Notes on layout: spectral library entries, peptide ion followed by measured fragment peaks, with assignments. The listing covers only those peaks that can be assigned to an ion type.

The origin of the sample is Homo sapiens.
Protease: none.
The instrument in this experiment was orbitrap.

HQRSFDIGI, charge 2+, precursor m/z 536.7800
120.081/29 (F immonium)
132.102/6 (y1)
171.113/2 (y2-H2O)
189.124/5 (y2)
207.113/4 (internal SF-CO)
235.108/3 (internal SF)
249.099/1 (b2-NH3)
266.126/2 (b2)
328.668/2 (b5++)
377.175/1 (b6-H2O++)
422.227/1 (b3)
442.723/1 (b7++)
492.234/1 (b4-NH3)
506.235/2 (internal RSFD)
509.258/1 (b4)
628.332/7 (a5)
656.328/2 (b5)
753.349/1 (b6-H2O)
754.329/5 (b6-NH3)
771.355/100 (b6)
807.440/3 (y7)
856.441/5 (a7)
884.437/2 (b7)
913.463/2 (a8)
917.485/1 (y8-H2O)
918.471/1 (y8-NH3)
935.498/7 (y8)
941.457/2 (b8)
Est. probability: 0.99

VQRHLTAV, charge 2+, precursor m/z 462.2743
189.124/12 (y2)
200.140/4 (a2)
228.136/5 (b2)
384.237/25 (b3)
422.227/4 (internal QRH)
493.302/32 (a4)
504.268/6 (b4-NH3)
521.296/100 (b4)
606.384/92 (a5)
634.379/47 (b5)
696.417/17 (y6)
707.432/7 (a6)
717.422/67 (b6-H2O)
735.432/40 (b6)
778.467/15 (a7)
788.449/18 (b7-H2O)
789.442/3 (b7-NH3)
806.463/43 (b7)
807.451/4 (y7-NH3)
824.471/42 (y7)
Est. probability: 0.99

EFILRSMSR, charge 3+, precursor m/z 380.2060
120.081/48 (F immonium)
175.120/11 (y1)
199.181/4 (internal IL-CO)
227.176/1 (internal IL)
245.126/3 (y2-NH3)
249.124/8 (a2)
259.108/3 (b2-H2O)
262.152/4 (y2)
270.194/2 (internal LR)
309.661/1 (y5-H2O++)
366.204/2 (y6-H2O++)
383.277/1 (internal ILR)
393.193/3 (y3)
422.746/1 (y7-H2O++)
423.239/2 (y7-NH3++)
462.214/2 (y4-H2O)
480.225/20 (y4)
488.264/2 (internal LRSM)
619.299/18 (y5-NH3)
636.326/25 (y5)
732.384/22 (y6-NH3)
749.410/100 (y6)
862.494/77 (y7)
1009.564/12 (y8)
Est. probability: 0.99